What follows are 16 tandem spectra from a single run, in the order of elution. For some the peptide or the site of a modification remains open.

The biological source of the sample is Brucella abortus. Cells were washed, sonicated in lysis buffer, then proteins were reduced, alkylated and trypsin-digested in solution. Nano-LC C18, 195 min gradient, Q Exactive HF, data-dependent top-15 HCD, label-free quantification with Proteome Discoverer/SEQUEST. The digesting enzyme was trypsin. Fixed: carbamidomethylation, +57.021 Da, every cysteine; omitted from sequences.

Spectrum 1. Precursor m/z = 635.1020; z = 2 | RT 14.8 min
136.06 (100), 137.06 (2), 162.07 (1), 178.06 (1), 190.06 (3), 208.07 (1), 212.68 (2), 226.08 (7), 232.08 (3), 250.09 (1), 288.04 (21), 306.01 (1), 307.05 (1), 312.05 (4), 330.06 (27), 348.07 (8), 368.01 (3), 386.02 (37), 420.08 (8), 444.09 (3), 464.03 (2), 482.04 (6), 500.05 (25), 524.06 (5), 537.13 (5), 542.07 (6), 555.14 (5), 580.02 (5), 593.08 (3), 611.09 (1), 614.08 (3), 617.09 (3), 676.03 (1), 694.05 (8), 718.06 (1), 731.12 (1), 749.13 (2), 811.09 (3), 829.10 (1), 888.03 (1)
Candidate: not identified

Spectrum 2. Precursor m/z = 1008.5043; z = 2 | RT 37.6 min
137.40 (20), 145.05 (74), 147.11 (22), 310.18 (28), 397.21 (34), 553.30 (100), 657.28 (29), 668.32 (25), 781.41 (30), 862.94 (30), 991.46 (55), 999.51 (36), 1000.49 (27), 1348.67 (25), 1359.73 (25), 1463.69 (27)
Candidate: YQGGHNAGHTLVIDGVSYK, 90%
Calculated monoisotopic mass: 2014.9861 Da; Mass error: +3.9 ppm; Matched intensity: 70%
Peak identities:
137.40 20 ?
145.05 74 ?
147.11 22 y1
310.18 28 y2
397.21 34 y3
553.30 100 y5
657.28 29 b6
668.32 25 y6
781.41 30 y7
862.94 30 y17++
991.46 55 ?
999.51 36 prec-H2O++
1000.49 27 ?
1348.67 25 b13
1359.73 25 y13
1463.69 27 b14

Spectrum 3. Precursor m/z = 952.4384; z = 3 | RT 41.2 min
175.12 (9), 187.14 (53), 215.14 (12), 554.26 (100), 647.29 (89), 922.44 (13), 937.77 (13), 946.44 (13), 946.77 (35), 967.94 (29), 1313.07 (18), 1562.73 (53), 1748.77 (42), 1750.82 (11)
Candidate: TISYGNERPVAVCDADTCWSQNRR, 60%
Peak identities:
175.12 9 y1
187.14 53 a2
215.14 12 b2
554.26 100 y8++
647.29 89 y10++
922.44 13 ?
937.77 13 ?
946.44 13 prec-H2O+++
946.77 35 prec-NH3+++
967.94 29 y16++
1313.07 18 ?
1562.73 53 b14
1748.77 42 ?
1750.82 11 ?

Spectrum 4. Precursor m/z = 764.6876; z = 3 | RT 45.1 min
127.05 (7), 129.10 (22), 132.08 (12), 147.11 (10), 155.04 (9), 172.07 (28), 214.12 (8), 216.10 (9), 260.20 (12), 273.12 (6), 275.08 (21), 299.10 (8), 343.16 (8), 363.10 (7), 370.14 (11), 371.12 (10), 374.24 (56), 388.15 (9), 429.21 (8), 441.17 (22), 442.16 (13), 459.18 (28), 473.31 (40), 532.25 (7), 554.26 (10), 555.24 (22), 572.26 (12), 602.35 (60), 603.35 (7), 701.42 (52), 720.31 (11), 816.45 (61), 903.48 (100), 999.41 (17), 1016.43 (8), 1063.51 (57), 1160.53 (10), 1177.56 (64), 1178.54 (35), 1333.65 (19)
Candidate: GNTDAIDNSAGVNCSDVEVNIK, 99%
Calculated monoisotopic mass: 2291.0336 Da; Mass error: +3.2 ppm; Matched intensity: 90%
Peak identities:
127.05 7 ?
129.10 22 y1-H2O
132.08 12 ?
147.11 10 y1
155.04 9 b2-NH3
172.07 28 b2
214.12 8 internal VN
216.10 9 internal NT
260.20 12 y2
273.12 6 b3
275.08 21 internal NC
299.10 8 ?
343.16 8 internal IDN
363.10 7 internal CSD
370.14 11 b4-H2O
371.12 10 b4-NH3
374.24 56 y3
388.15 9 b4
429.21 8 ?
441.17 22 b5-H2O
442.16 13 b5-NH3
459.18 28 b5
473.31 40 y4
532.25 7 y9++
554.26 10 b6-H2O
555.24 22 b6-NH3
572.26 12 b6
602.35 60 y5
603.35 7 ?
701.42 52 y6
720.31 11 ?
816.45 61 y7
903.48 100 y8
999.41 17 b11-NH3
1016.43 8 b11
1063.51 57 y9
1160.53 10 y10-NH3
1177.56 64 y10
1178.54 35 ?
1333.65 19 y12

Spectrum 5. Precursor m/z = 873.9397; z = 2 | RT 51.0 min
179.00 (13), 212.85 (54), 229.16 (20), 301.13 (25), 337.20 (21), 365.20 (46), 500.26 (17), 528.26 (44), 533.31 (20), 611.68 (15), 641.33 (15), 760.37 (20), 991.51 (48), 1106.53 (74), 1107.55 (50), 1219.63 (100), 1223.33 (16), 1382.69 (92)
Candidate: AGVHYLDLTEDVASTR, 90%
Calculated monoisotopic mass: 1745.8584 Da; Mass error: +3.7 ppm; Matched intensity: 75%
Peak identities:
179.00 13 ?
212.85 54 ?
229.16 20 ?
301.13 25 internal HY
337.20 21 a4
365.20 46 b4
500.26 17 a5
528.26 44 b5
533.31 20 y5
611.68 15 ?
641.33 15 b6
760.37 20 y13++
991.51 48 y9
1106.53 74 y10
1107.55 50 ?
1219.63 100 y11
1223.33 16 ?
1382.69 92 y12

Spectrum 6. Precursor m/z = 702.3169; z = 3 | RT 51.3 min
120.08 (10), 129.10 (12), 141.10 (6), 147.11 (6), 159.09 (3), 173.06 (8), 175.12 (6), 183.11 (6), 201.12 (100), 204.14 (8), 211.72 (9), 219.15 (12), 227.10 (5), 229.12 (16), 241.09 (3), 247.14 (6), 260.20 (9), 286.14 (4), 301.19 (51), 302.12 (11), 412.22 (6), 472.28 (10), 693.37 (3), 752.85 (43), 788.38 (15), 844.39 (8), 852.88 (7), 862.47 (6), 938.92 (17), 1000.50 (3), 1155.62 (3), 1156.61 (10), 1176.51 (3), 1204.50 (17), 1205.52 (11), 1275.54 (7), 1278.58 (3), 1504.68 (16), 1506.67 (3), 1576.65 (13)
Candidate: DLGDEAPEYDRPWMEPGK, 99%
Calculated monoisotopic mass: 2103.9208 Da; Mass error: +3.8 ppm; Matched intensity: 67%
Peak identities:
120.08 10 ?
129.10 12 y1-H2O
141.10 6 ?
147.11 6 y1
159.09 3 W immonium
173.06 8 internal GD
175.12 6 ?
183.11 6 ?
201.12 100 a2
204.14 8 y2
211.72 9 ?
219.15 12 ?
227.10 5 internal PE
229.12 16 b2
241.09 3 ?
247.14 6 ?
260.20 9 ?
286.14 4 b3
301.19 51 y3
302.12 11 ?
412.22 6 y4-H2O
472.28 10 ?
693.37 3 ?
752.85 43 y12++
788.38 15 y13++
844.39 8 y7
852.88 7 y14++
862.47 6 ?
938.92 17 y16++
1000.50 3 y8
1155.62 3 ?
1156.61 10 ?
1176.51 3 ?
1204.50 17 ?
1205.52 11 ?
1275.54 7 ?
1278.58 3 y10
1504.68 16 y12
1506.67 3 ?
1576.65 13 ?

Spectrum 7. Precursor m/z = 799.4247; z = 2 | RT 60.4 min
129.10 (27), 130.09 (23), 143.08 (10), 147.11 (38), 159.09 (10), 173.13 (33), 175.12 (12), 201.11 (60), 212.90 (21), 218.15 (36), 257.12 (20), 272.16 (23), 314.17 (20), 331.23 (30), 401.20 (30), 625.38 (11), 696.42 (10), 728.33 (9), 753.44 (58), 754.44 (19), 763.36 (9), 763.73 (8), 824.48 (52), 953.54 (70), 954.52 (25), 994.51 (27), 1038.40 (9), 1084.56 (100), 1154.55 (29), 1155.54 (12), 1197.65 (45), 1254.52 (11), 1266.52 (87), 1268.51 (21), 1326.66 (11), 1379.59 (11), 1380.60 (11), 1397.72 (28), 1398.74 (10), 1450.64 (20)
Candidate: TVAELMEAGAHVITR, 99%
Calculated monoisotopic mass: 1596.8294 Da; Mass error: +3.4 ppm; Matched intensity: 39%
Peak identities:
129.10 27 ?
130.09 23 ?
143.08 10 ?
147.11 38 ?
159.09 10 ?
173.13 33 a2
175.12 12 y1
201.11 60 ?
212.90 21 ?
218.15 36 ?
257.12 20 ?
272.16 23 b3
314.17 20 internal AEL
331.23 30 ?
401.20 30 b4
625.38 11 y5
696.42 10 y6
728.33 9 ?
753.44 58 y7
754.44 19 ?
763.36 9 ?
763.73 8 ?
824.48 52 y8
953.54 70 ?
954.52 25 ?
994.51 27 ?
1038.40 9 ?
1084.56 100 y10
1154.55 29 ?
1155.54 12 ?
1197.65 45 y11
1254.52 11 ?
1266.52 87 ?
1268.51 21 ?
1326.66 11 y12
1379.59 11 ?
1380.60 11 ?
1397.72 28 y13
1398.74 10 ?
1450.64 20 ?

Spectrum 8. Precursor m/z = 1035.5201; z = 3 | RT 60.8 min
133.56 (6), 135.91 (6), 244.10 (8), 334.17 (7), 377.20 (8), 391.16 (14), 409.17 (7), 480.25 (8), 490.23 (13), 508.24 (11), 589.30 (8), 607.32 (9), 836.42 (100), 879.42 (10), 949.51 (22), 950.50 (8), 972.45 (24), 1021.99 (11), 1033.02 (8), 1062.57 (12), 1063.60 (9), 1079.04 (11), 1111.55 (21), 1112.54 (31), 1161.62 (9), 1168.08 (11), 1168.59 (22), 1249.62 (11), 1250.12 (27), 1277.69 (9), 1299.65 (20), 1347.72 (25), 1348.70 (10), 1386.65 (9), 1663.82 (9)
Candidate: SSSFVVYIGTHGDAGAHAADVILPGAAYTEK, 90%
Calculated monoisotopic mass: 3103.5251 Da; Mass error: +4.3 ppm; Matched intensity: 71%
Peak identities:
133.56 6 ?
135.91 6 ?
244.10 8 b3-H2O
334.17 7 internal SFV
377.20 8 y3
391.16 14 b4-H2O
409.17 7 b4
480.25 8 a5
490.23 13 b5-H2O
508.24 11 b5
589.30 8 b6-H2O
607.32 9 b6
836.42 100 y8
879.42 10 b18++
949.51 22 y9
950.50 8 ?
972.45 24 b20++
1021.99 11 b21++
1033.02 8 ?
1062.57 12 y10
1063.60 9 ?
1079.04 11 ?
1111.55 21 y23++
1112.54 31 ?
1161.62 9 ?
1168.08 11 y24++
1168.59 22 ?
1249.62 11 y25++
1250.12 27 y25++ M+1
1277.69 9 ?
1299.65 20 ?
1347.72 25 y13
1348.70 10 y27++
1386.65 9 ?
1663.82 9 ?

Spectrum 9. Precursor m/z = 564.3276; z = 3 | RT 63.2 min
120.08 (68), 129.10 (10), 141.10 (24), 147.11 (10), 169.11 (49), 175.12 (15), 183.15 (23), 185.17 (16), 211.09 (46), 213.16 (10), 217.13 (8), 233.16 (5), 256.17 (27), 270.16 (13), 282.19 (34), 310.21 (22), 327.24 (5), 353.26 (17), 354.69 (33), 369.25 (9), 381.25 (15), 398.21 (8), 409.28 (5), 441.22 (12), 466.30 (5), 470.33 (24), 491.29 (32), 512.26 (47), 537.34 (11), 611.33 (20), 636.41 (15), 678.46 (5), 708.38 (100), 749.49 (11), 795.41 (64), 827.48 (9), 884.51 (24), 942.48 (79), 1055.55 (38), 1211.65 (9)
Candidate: APLVVGVIFSPVAHER, 99%
Calculated monoisotopic mass: 1689.9566 Da; Mass error: +2.6 ppm; Matched intensity: 73%
Peak identities:
120.08 68 F immonium
129.10 10 ?
141.10 24 a2
147.11 10 ?
169.11 49 ?
175.12 15 y1
183.15 23 ?
185.17 16 internal LV-CO
211.09 46 ?
213.16 10 internal LV
217.13 8 ?
233.16 5 ?
256.17 27 internal VVG
270.16 13 ?
282.19 34 b3
310.21 22 internal PLV
327.24 5 ?
353.26 17 a4
354.69 33 y6++
369.25 9 internal LVVG
381.25 15 b4
398.21 8 y7++
409.28 5 internal PLVV
441.22 12 y3
466.30 5 internal PLVVG
470.33 24 ?
491.29 32 ?
512.26 47 y4
537.34 11 b6
611.33 20 y5
636.41 15 b7
678.46 5 ?
708.38 100 y6
749.49 11 b8
795.41 64 y7
827.48 9 ?
884.51 24 ?
942.48 79 y8
1055.55 38 y9
1211.65 9 y11

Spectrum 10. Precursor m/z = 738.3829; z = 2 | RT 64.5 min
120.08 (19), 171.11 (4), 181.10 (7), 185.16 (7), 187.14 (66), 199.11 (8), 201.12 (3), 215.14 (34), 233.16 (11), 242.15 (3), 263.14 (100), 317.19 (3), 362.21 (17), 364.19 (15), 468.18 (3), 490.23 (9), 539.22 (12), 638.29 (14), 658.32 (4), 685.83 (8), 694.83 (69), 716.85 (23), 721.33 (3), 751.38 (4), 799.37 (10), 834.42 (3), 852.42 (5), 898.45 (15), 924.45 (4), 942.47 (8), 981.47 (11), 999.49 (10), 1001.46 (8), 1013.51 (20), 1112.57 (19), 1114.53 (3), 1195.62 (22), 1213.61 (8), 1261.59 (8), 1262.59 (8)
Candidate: no confident match

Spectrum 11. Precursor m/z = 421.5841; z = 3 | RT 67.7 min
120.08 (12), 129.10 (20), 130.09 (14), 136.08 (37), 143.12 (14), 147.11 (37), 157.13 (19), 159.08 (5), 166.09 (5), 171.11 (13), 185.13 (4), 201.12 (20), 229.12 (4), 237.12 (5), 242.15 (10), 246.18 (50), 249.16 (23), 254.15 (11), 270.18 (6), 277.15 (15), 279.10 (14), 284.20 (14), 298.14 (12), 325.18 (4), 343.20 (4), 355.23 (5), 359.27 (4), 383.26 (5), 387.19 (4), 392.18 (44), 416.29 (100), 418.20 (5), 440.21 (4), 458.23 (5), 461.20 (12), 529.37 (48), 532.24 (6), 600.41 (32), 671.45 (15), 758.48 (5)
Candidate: LYDLSAAIGLVK, 99%
Calculated monoisotopic mass: 1261.7282 Da; Mass error: +1.8 ppm; Matched intensity: 84%
Peak identities:
120.08 12 ?
129.10 20 y1-H2O
130.09 14 y1-NH3
136.08 37 Y immonium
143.12 14 internal IG-CO
147.11 37 y1
157.13 19 internal AI-CO
159.08 5 internal SA
166.09 5 ?
171.11 13 internal IG
185.13 4 internal AI
201.12 20 internal LS
229.12 4 internal DL
237.12 5 ?
242.15 10 internal AIG
246.18 50 y2
249.16 23 a2
254.15 11 ?
270.18 6 internal GLV
277.15 15 ?
279.10 14 internal YD
284.20 14 internal IGL
298.14 12 ?
325.18 4 ?
343.20 4 internal LSAA
355.23 5 ?
359.27 4 y3
383.26 5 ?
387.19 4 internal DLSA
392.18 44 b3
416.29 100 y4
418.20 5 ?
440.21 4 ?
458.23 5 ?
461.20 12 ?
529.37 48 y5
532.24 6 ?
600.41 32 y6
671.45 15 y7
758.48 5 y8

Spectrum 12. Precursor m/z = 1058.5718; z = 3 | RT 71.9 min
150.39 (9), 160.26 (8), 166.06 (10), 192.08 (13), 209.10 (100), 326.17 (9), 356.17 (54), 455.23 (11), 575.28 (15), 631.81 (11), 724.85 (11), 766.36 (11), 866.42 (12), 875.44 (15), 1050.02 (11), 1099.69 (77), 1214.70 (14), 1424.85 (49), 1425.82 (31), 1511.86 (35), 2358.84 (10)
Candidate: AHFVSNIDGAHIADTLSPLDPASTLIIVASK, 90%
Calculated monoisotopic mass: 3172.6768 Da; Mass error: +5.3 ppm; Matched intensity: 82%
Peak identities:
150.39 9 ?
160.26 8 ?
166.06 10 ?
192.08 13 ?
209.10 100 b2
326.17 9 internal PLD
356.17 54 b3
455.23 11 b4
575.28 15 b11++
631.81 11 b12++
724.85 11 b14++
766.36 11 b15-H2O++
866.42 12 b8-H2O
875.44 15 b17++
1050.02 11 ?
1099.69 77 y11
1214.70 14 y12
1424.85 49 y14
1425.82 31 ?
1511.86 35 y15
2358.84 10 ?

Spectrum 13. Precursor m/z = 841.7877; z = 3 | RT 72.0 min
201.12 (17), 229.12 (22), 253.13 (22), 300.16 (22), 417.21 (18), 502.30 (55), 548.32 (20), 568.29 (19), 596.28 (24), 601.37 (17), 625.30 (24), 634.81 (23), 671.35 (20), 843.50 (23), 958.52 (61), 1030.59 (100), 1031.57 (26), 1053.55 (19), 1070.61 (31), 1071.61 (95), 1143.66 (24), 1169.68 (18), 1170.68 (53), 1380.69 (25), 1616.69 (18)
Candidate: AILHGCTIGENTLIGMGAIVLNGAK, 60%
Peak identities:
201.12 17 y2-NH3
229.12 22 ?
253.13 22 ?
300.16 22 internal IGE
417.21 18 ?
502.30 55 y5
548.32 20 ?
568.29 19 ?
596.28 24 ?
601.37 17 y6
625.30 24 b12-H2O++
634.81 23 ?
671.35 20 ?
843.50 23 ?
958.52 61 ?
1030.59 100 ?
1031.57 26 ?
1053.55 19 ?
1070.61 31 ?
1071.61 95 ?
1143.66 24 y12
1169.68 18 ?
1170.68 53 ?
1380.69 25 b13
1616.69 18 ?

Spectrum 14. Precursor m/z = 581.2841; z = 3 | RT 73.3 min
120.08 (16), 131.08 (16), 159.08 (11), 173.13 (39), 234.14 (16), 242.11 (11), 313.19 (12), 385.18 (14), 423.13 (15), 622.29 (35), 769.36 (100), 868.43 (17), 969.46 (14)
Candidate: SATVGDLETVFCDLSK, 90%
Calculated monoisotopic mass: 1740.8240 Da; Mass error: +3.7 ppm; Matched intensity: 79%
Peak identities:
120.08 16 F immonium
131.08 16 a2
159.08 11 b2
173.13 39 ?
234.14 16 y2
242.11 11 b3-H2O
313.19 12 ?
385.18 14 y6++
423.13 15 ?
622.29 35 y5
769.36 100 y6
868.43 17 y7
969.46 14 y8

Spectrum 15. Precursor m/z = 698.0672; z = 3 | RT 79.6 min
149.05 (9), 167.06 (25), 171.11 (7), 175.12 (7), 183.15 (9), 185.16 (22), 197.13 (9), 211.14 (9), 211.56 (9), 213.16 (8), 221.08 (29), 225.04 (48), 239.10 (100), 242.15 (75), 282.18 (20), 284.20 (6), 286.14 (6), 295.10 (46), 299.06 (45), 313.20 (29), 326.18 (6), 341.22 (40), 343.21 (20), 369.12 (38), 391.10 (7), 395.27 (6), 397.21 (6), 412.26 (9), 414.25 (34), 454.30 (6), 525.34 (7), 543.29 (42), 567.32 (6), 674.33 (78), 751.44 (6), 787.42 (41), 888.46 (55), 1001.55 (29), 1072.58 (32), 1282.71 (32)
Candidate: GALVIAVADPLALTIMEAPAR, 99%
Calculated monoisotopic mass: 2091.1762 Da; Mass error: +1.7 ppm; Matched intensity: 57%
Peak identities:
149.05 9 ?
167.06 25 ?
171.11 7 internal AV
175.12 7 y1
183.15 9 internal PL-CO
185.16 22 ?
197.13 9 ?
211.14 9 internal PL
211.56 9 ?
213.16 8 internal LV
221.08 29 ?
225.04 48 ?
239.10 100 ?
242.15 75 b3
282.18 20 internal PLA
284.20 6 internal ALV
286.14 6 internal VAD
295.10 46 ?
299.06 45 ?
313.20 29 ?
326.18 6 y3-NH3
341.22 40 b4
343.21 20 y3
369.12 38 ?
391.10 7 ?
395.27 6 internal PLAL
397.21 6 internal ADPL
412.26 9 ?
414.25 34 y4
454.30 6 b5
525.34 7 b6
543.29 42 y5
567.32 6 ?
674.33 78 y6
751.44 6 ?
787.42 41 y7
888.46 55 y8
1001.55 29 y9
1072.58 32 y10
1282.71 32 y12

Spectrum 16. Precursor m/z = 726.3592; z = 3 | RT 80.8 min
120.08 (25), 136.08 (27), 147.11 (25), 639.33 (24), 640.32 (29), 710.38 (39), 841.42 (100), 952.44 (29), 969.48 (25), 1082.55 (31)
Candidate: TGSAFYAPAASAIQMAESYLK, 90%
Calculated monoisotopic mass: 2176.0511 Da; Mass error: +2.2 ppm; Matched intensity: 92%
Peak identities:
120.08 25 F immonium
136.08 27 Y immonium
147.11 25 y1
639.33 24 y5
640.32 29 ?
710.38 39 y6
841.42 100 y7
952.44 29 y8-NH3
969.48 25 y8
1082.55 31 y9